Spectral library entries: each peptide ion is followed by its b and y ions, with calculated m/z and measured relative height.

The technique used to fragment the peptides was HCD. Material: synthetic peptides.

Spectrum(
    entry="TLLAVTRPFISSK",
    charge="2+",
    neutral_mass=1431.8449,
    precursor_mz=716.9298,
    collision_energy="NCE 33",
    mz=[147.1128, 215.1390, 234.1448, 321.1768, 328.2231, 378.2423, 399.2602, 426.7687, 434.2609, 468.2691, 498.3286, 500.3029, 517.8033, 553.3218, 556.8450, 581.3293, 599.3763, 600.3610, 609.8639, 666.4059, 678.3821, 755.4774, 834.4832, 852.5302, 935.5309, 999.5986, 1034.5994, 1105.6365, 1112.6826, 1199.7147, 1218.7205, 1286.7467, 1331.8046],
    RelativeIntensity=[148, 999, 216, 312, 345, 5, 180, 3, 54, 12, 28, 8, 46, 127, 2, 11, 7, 7, 519, 97, 133, 94, 59, 2, 284, 47, 250, 481, 102, 73, 374, 39, 6],
    ion=["y1", "b2", "y2", "y3", "b3", "b7++", "b4", "b8++", "y4", "y8++", "b5", "b9++", "y9++", "y10++", "b10++", "y5", "b6", "b11++", "y11++", "y12++", "y6", "b7", "y7", "b8", "y8", "b9", "y9", "y10", "b10", "b11", "y11", "b12", "y12"]
)

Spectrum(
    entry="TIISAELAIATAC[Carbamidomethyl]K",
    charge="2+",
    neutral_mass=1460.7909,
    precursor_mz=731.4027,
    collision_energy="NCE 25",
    mz=[147.1128, 215.1390, 307.1435, 328.2231, 378.1806, 415.2551, 479.2282, 486.2922, 550.2654, 615.3348, 624.3369, 663.3494, 728.4189, 734.3865, 799.4560, 847.4706, 912.5400, 976.5132, 983.5771, 1047.5503, 1084.6249, 1134.5823, 1247.6664],
    RelativeIntensity=[69, 919, 115, 260, 155, 92, 441, 67, 414, 197, 302, 449, 114, 625, 160, 391, 76, 551, 64, 346, 18, 999, 779],
    ion=["y1", "b2", "y2", "b3", "y3", "b4", "y4", "b5", "y5", "b6", "y12++", "y6", "b7", "y7", "b8", "y8", "b9", "y9", "b10", "y10", "b11", "y11", "y12"]
)

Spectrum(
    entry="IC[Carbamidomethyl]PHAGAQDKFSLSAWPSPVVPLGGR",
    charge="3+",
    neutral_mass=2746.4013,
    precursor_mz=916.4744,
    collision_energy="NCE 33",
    mz=[175.1190, 274.1220, 289.1619, 371.1747, 397.7478, 441.2638, 489.7902, 499.2987, 508.2337, 579.2708, 598.3671, 613.2928, 636.2922, 656.8088, 697.4355, 707.3293, 713.3508, 756.8668, 794.4883, 835.3879, 881.5203, 950.4149, 978.5731, 1078.5099, 1164.6523, 1225.5782, 1235.6896, 1237.6506, 1322.7216, 1435.8057, 1522.8376, 1583.7634, 1669.9060],
    RelativeIntensity=[62, 117, 18, 20, 64, 9, 10, 285, 40, 47, 83, 16, 23, 9, 26, 29, 13, 8, 226, 34, 134, 58, 999, 23, 123, 17, 56, 14, 62, 18, 20, 15, 9],
    ion=["y1", "b2", "y3", "b3", "y8++", "y9++", "y10++", "y5", "b4", "b5", "y6", "b11++", "b6", "b12++", "y7", "b7", "b13++", "b14++", "y8", "b8", "y9", "b9", "y10", "b10", "y11", "b11", "y12", "y24++", "y13", "y14", "y15", "b15", "y16"]
)

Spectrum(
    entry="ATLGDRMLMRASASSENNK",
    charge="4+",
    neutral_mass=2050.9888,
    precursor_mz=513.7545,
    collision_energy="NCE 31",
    mz=[131.0815, 147.1128, 173.0921, 261.1557, 375.1987, 435.2252, 458.2245, 504.2412, 532.2599, 532.2645, 570.6068, 589.6140, 591.2733, 597.7802, 597.9540, 627.3086, 652.3341, 654.3223, 660.9911, 687.8527, 731.3687, 749.3424, 836.3745],
    RelativeIntensity=[4, 82, 182, 58, 35, 56, 10, 22, 41, 41, 21, 530, 22, 22, 10, 999, 20, 11, 322, 15, 11, 12, 11],
    ion=["y2++", "y1", "b2", "y2", "y3", "b12+++", "b5", "y4", "y10++", "y14+++", "y15+++", "y16+++", "y5", "y11++", "b17+++", "y17+++", "b12++", "y12++", "y18+++", "b13++", "b14++", "y7", "y8"]
)

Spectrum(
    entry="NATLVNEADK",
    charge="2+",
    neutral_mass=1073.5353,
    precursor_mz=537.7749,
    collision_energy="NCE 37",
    mz=[147.1128, 186.0873, 262.1397, 333.1768, 462.2195, 576.2624, 675.3308, 788.4149, 889.4625],
    RelativeIntensity=[799, 564, 306, 563, 208, 838, 999, 663, 734],
    ion=["y1", "b2", "y2", "y3", "y4", "y5", "y6", "y7", "y8"]
)

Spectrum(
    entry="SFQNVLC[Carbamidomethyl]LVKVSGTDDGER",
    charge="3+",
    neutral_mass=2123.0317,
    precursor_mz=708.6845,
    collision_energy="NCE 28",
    mz=[175.1190, 235.1077, 361.1830, 363.1663, 476.2100, 477.2092, 532.2543, 576.2776, 581.7886, 591.2369, 638.3306, 689.3617, 692.2845, 718.3459, 749.3060, 774.8879, 824.4222, 824.9218, 836.3381, 881.4436, 882.4352, 935.4065, 945.4729, 1061.5448, 1063.5015, 1162.5698],
    RelativeIntensity=[74, 319, 179, 119, 99, 102, 236, 205, 59, 58, 109, 30, 60, 394, 223, 920, 312, 259, 437, 999, 342, 277, 842, 57, 151, 56],
    ion=["y1", "b2", "y3", "b3", "y4", "b4", "y10++", "b5", "y11++", "y5", "y12++", "b6", "y6", "y13++", "y7", "y14++", "y15++", "b15++", "y8", "y16++", "b16++", "y9", "y17++", "b9", "y10", "y11"]
)

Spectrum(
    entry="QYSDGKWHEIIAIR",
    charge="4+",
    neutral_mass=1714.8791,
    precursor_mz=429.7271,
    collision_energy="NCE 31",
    mz=[175.1190, 236.6657, 288.2030, 359.2401, 408.2400, 426.2585, 446.5823, 472.3242, 475.5930, 519.2982, 529.9474, 583.3456, 585.4083, 611.8564, 669.3699, 712.8859, 714.4509, 851.5098, 1037.5891],
    RelativeIntensity=[466, 32, 258, 999, 150, 138, 57, 780, 202, 208, 28, 41, 310, 198, 95, 103, 301, 105, 41],
    ion=["y1", "y4++", "y2", "y3", "y10+++", "y7++", "y11+++", "y4", "y12+++", "y8++", "y13+++", "y9++", "y5", "y10++", "y11++", "y12++", "y6", "y7", "y8"]
)

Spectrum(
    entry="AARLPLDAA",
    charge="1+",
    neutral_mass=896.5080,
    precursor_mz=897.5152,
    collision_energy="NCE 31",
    mz=[299.1826, 412.2667, 486.2558, 737.4304, 826.4781],
    RelativeIntensity=[193, 87, 150, 999, 142],
    ion=["b3", "b4", "y5", "b7", "y8"]
)

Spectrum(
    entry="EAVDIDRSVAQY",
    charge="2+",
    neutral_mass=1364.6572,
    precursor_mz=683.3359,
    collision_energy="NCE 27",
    mz=[182.0812, 201.0870, 300.1554, 310.1397, 381.1768, 415.1823, 443.7169, 480.2453, 493.2511, 528.2664, 528.7697, 583.2960, 592.7990, 723.3784, 799.3945, 838.4053, 886.4265, 951.4894, 985.4949, 1056.5320, 1066.5164, 1165.5848, 1184.5906, 1236.6219],
    RelativeIntensity=[366, 644, 104, 280, 138, 154, 34, 10, 56, 37, 56, 13, 65, 117, 75, 478, 210, 299, 642, 999, 907, 325, 249, 15],
    ion=["y1", "b2", "b3", "y2", "y3", "b4", "b8++", "y4", "b9++", "b5", "b10++", "y10++", "b11++", "y6", "b7", "y7", "b8", "y8", "b9", "b10", "y9", "y10", "b11", "y11"]
)

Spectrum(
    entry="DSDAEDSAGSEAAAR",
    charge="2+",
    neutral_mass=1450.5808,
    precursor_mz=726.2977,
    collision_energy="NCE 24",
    mz=[175.1190, 203.0663, 246.1561, 317.1932, 318.0932, 388.2303, 389.1303, 517.2729, 518.1729, 532.2361, 567.7547, 604.3049, 625.2682, 633.1998, 661.3264, 668.7842, 720.2319, 732.3635, 791.2690, 819.3955, 848.2905, 934.4225, 1063.4651, 1134.5022, 1206.4393, 1249.5292, 1277.4764],
    RelativeIntensity=[101, 76, 156, 168, 304, 138, 332, 134, 333, 32, 60, 181, 46, 130, 999, 39, 117, 491, 207, 408, 43, 659, 369, 72, 51, 36, 27],
    ion=["y1", "b2", "y2", "y3", "b3", "y4", "b4", "y5", "b5", "y11++", "y12++", "y6", "y13++", "b6", "y7", "y14++", "b7", "y8", "b8", "y9", "b9", "y10", "y11", "y12", "b13", "y13", "b14"]
)

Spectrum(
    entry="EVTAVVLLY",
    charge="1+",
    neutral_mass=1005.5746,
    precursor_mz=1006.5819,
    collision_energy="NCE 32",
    mz=[182.0812, 229.1183, 295.1652, 330.1660, 401.2031, 500.2715, 599.3399, 712.4240, 825.5081],
    RelativeIntensity=[10, 137, 69, 142, 732, 999, 412, 102, 8],
    ion=["y1", "b2", "y2", "b3", "b4", "b5", "b6", "b7", "b8"]
)

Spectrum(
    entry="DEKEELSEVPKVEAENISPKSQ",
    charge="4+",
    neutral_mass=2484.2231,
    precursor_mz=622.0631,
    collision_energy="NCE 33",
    mz=[147.0764, 230.1317, 234.1084, 245.0768, 273.6477, 330.1898, 362.2034, 372.6742, 373.1718, 416.1902, 459.2562, 480.7115, 502.2144, 546.2882, 601.3066, 631.2570, 642.8195, 659.3723, 676.3320, 692.3538, 713.8804, 744.3410, 751.3813, 756.8751, 763.4147, 773.4152, 792.3936, 831.3730, 856.9149, 913.9363, 960.4156, 1059.4840, 1156.5369],
    RelativeIntensity=[162, 171, 124, 55, 118, 9, 229, 8, 43, 18, 999, 23, 66, 786, 8, 99, 7, 63, 14, 23, 49, 96, 34, 33, 7, 31, 43, 34, 43, 131, 103, 122, 8],
    ion=["y1", "y4++", "y2", "b2", "y5++", "y6++", "y3", "b6++", "b3", "b7++", "y4", "b8++", "b4", "y5", "y11++", "b5", "b11++", "y6", "b18+++", "b12++", "y13++", "b6", "b20+++", "b13++", "y14++", "y7", "b14++", "b7", "b15++", "b16++", "b8", "b9", "b10"]
)